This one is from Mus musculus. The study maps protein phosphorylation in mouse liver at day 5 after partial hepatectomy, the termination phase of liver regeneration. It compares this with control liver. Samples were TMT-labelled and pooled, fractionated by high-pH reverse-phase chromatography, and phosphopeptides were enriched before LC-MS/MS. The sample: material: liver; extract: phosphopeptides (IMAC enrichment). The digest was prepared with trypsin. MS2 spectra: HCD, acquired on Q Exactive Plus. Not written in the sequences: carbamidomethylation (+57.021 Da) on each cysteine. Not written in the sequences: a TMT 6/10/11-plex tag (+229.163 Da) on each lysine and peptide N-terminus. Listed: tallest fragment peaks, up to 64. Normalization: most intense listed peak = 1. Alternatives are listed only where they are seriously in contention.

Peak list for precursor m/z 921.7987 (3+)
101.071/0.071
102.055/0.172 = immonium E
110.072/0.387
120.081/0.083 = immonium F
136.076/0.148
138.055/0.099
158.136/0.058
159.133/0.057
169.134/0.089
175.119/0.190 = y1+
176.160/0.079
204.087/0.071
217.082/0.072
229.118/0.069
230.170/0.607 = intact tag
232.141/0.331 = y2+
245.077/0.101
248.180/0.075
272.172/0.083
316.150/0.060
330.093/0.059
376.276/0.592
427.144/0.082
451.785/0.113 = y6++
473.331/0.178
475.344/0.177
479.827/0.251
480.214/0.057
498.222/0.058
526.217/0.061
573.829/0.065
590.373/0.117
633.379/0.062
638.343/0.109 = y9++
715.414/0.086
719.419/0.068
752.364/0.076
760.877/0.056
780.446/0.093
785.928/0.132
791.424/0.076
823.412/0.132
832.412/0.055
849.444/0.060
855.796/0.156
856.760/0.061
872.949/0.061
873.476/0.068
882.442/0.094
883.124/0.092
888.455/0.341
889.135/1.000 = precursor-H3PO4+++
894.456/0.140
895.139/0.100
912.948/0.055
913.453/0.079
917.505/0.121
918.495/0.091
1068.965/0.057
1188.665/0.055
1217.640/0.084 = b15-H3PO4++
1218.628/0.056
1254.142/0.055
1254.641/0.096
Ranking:
1. LKFS[Phospho]DDEDEEDVVKDGR (confidence 90%)
PTMs: phosphorylation on S4
Chemical formula: C107[13C]12H191N25[15N]3O44P
Share of listed intensity explained: 31%
Backbone bonds with an ion: 4 of 16
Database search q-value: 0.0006
From protein: Protein PRRC2B (Prrc2b, Q7TPM1)
Taxon: Mus musculus
Measured neutral mass: 2762.374 Da